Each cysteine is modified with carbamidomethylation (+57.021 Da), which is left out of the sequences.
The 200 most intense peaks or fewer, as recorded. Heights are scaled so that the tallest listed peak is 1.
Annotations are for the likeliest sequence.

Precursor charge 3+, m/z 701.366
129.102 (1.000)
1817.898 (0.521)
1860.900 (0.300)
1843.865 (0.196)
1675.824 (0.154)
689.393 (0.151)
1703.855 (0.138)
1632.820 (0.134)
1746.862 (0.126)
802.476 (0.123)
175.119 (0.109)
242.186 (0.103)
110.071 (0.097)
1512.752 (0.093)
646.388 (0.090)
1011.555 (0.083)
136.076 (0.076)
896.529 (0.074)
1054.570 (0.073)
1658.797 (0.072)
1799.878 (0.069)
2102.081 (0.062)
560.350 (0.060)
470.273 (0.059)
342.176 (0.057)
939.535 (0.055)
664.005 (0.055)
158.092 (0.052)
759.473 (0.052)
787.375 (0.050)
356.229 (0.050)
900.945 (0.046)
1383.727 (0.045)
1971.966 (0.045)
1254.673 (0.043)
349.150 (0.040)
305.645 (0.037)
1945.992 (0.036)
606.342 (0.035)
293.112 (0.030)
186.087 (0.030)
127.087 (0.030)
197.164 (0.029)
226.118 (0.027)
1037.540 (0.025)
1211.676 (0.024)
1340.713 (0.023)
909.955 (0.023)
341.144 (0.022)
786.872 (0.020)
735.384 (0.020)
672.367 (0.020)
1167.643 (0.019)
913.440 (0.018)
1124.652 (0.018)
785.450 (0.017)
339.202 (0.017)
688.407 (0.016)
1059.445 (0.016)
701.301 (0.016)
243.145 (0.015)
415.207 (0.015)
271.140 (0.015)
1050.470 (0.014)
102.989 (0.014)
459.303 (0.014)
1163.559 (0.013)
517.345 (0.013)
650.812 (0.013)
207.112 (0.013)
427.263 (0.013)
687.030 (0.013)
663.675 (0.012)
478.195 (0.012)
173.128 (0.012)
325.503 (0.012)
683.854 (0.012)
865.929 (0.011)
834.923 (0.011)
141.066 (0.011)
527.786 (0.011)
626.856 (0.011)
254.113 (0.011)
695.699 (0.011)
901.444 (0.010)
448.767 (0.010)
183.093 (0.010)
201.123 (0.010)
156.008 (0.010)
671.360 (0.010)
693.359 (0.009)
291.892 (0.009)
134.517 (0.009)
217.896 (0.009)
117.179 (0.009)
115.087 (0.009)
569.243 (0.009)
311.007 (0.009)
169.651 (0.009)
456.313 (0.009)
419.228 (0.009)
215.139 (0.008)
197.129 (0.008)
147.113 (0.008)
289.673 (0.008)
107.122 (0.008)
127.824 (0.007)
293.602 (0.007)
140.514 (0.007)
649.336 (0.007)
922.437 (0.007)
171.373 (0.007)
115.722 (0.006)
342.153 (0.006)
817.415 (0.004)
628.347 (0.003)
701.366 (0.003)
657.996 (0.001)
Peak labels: 175.119 is y(1), 459.303 is y(3), 560.350 is y(4), 689.393 is y(5), 802.476 is y(6), 939.535 is y(7), 470.273 is y(7)(2+), 1054.570 is y(8), 527.786 is y(8)(2+), 1167.643 is y(9), 1254.673 is y(10), 1383.727 is y(11), 1512.752 is y(12), 1675.824 is y(13), 1746.862 is y(14), 1860.900 is y(15), 663.675 is y(16)(3+), 242.186 is b(2), 356.229 is b(3), 427.263 is b(4), 1163.559 is b(10), 650.812 is b(11)(2+), 158.092 is y(1)-NH3, 672.367 is y(5)-NH3, 785.450 is y(6)-NH3, 1037.540 is y(8)-NH3, 683.854 is y(11)-NH3(2+), 1658.797 is y(13)-NH3, 1843.865 is y(15)-NH3, 922.437 is y(15)-NH3(2+), 1971.966 is y(16)-NH3, 339.202 is b(3)-NH3, 695.699 is precursor-NH3(3+), 701.366 is precursor(3+), 2102.081 is precursor, 173.128 is internal SL-CO, 186.087 is internal NA, 197.129 is internal TL-H2O, 201.123 is internal SL, 215.139 is internal TL, 243.145 is internal KN, 293.112 is internal YE, 349.150 is internal NAY, 478.195 is internal NAYE, 110.071 is imm H, 136.076 is imm Y
Candidate sequences:
- IKNAYEESLDHLETLK(carb)R: probable
PTMs: carbamylation on K16; Calculated monoisotopic mass: 2101.0804 Da; Intensity explained: 44%; Cleavages seen: 15 of 16; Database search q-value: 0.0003; Protein match: Myosin-1 (Myh1, Q5SX40); Protein's organism: Mus musculus; Measured neutral mass: 2101.076 Da; Order taken from the database: L15-K16

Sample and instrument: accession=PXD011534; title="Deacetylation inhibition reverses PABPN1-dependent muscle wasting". The biological source of the sample is Mus musculus. Conditions of this sample: genotype: PABPN1 knockdown (shRNA); extract: acetyl-lysine peptide enrichment. Proteins were cut into peptides with trypsin. Acquisition instrument: Q Exactive.